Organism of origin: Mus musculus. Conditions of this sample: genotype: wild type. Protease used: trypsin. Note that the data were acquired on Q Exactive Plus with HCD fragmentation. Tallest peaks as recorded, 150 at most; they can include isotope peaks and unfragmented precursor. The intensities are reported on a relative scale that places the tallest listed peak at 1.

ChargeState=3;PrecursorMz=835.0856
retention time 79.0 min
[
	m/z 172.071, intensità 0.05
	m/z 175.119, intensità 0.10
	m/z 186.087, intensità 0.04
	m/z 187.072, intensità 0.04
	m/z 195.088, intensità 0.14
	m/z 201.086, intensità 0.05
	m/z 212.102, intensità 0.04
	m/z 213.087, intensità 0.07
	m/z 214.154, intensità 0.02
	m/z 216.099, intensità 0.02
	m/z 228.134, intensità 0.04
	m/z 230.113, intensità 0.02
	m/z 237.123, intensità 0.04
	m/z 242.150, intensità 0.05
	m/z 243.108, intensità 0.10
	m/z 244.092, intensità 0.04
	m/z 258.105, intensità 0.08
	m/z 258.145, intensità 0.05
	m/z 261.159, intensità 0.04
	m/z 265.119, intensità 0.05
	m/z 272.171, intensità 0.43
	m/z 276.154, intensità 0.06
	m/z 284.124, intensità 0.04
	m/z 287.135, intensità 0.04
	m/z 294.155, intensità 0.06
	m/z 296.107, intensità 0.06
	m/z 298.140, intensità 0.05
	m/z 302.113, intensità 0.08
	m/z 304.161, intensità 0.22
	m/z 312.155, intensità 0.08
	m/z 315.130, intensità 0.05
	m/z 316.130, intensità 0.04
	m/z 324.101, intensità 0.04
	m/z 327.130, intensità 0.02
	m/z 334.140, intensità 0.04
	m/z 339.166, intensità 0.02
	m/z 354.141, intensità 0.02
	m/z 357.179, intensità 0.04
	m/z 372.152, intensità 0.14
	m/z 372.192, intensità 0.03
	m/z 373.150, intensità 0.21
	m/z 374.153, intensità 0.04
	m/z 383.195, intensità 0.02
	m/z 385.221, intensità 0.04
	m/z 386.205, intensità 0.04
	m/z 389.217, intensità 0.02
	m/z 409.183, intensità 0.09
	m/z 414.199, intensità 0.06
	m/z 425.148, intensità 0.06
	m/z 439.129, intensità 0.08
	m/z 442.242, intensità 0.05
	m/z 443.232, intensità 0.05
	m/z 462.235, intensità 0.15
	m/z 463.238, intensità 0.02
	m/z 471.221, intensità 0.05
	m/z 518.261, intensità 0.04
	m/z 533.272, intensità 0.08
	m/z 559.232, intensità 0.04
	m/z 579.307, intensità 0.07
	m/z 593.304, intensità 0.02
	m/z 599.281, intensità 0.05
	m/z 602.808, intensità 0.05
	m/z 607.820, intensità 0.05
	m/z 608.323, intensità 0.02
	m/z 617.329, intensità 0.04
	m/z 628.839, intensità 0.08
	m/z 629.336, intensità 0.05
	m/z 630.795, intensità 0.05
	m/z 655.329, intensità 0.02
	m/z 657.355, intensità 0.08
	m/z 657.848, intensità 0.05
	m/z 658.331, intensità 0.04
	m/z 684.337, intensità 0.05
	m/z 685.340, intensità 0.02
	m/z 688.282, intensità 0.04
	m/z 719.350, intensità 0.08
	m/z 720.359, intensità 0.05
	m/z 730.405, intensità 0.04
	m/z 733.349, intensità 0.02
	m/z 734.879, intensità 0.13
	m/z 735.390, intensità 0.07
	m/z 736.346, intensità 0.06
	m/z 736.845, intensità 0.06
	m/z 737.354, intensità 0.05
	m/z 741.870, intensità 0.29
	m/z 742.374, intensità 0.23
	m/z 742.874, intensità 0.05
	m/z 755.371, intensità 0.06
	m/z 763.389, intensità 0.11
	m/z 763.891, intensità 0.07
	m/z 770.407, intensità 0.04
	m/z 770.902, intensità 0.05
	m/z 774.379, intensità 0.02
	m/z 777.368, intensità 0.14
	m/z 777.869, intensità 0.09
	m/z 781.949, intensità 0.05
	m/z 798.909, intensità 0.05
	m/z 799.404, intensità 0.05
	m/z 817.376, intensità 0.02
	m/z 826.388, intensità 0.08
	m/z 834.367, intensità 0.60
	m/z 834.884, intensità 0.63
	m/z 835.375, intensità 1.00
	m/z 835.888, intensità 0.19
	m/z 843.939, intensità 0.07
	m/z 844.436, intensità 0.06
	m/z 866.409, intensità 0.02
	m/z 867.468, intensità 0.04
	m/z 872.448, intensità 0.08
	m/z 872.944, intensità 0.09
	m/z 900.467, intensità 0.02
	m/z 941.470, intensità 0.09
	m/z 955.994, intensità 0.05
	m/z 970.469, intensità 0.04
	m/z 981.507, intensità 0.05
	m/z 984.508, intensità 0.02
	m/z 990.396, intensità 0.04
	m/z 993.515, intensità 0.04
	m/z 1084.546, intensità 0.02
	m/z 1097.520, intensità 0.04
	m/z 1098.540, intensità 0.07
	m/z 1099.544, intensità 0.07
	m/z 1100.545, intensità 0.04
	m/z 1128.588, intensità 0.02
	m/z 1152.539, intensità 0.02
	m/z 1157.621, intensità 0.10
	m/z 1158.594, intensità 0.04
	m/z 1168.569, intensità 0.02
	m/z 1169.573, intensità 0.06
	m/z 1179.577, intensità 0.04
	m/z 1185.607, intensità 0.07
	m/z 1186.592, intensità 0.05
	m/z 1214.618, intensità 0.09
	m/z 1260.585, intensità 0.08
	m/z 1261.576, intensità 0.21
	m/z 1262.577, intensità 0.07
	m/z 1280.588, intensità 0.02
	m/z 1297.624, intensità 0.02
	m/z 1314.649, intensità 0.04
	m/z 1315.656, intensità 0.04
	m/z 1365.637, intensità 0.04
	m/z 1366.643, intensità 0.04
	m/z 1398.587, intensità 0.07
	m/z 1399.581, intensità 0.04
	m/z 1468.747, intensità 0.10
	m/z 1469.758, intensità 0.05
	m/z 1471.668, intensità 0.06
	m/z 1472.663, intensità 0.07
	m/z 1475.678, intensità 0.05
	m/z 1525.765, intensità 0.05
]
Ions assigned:
* 175.119 = y1
* 304.161 = y2
* 518.261 = y4
* 617.329 = y5
* 730.405 = y6
* 867.468 = y7
* 981.507 = y8
* 1128.588 = y9
* 1185.607 = y10
* 593.304 = y10^2+
* 1314.649 = y11
* 741.870 = y13^2+
* 993.515 = b18^2+
* 287.135 = y2-NH3
* 1168.569 = y10-NH3
* 1297.624 = y11-NH3
* 684.337 = y12-H2O^2+
* 733.349 = y13-NH3^2+
* 826.388 = y15-NH3^2+
* 984.508 = b18-H2O^2+
* 742.374 = y13^2+ 13C
* 742.874 = y13^2+ 13C2
* 1315.656 = y11 13C
ID: PSFVTFRGEPAEGFNHLVVDER
Reliability: 90%
Modifications: none
Formula: C113H167N31O34
Calculated mass: 2502.2292 Da
Matched intensity: 14%
Bond coverage: 11 of 21
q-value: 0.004
Protein match: Plexin-A4 (Plxna4, Q80UG2)
Protein's organism: Mus musculus
Residues whose order the peaks leave open: P1-E9, P10-A11, V19-D20